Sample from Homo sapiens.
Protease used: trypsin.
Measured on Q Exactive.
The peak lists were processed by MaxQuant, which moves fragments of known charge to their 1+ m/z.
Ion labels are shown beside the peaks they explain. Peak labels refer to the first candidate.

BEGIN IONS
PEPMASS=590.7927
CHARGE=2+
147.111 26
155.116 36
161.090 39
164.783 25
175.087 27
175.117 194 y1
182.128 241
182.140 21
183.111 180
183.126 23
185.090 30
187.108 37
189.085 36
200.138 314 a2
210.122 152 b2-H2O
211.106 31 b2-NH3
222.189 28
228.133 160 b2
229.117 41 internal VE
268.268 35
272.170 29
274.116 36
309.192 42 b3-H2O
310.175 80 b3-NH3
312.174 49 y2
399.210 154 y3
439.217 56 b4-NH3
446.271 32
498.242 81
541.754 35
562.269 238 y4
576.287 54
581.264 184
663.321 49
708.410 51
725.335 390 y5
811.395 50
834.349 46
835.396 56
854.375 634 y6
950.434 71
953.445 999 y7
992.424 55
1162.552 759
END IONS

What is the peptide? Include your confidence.
QVVEYYSHR
ID confidence: 0.99

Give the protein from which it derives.
Copine-7 (CPNE7, Q9UBL6), residues 605 to 613.

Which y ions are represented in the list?
y1, y2, y3, y4, y5, y6 and y7.

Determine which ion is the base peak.
That peak, m/z 953.445, is y7: the last 7 residues (VEYYSHR), charge 1+.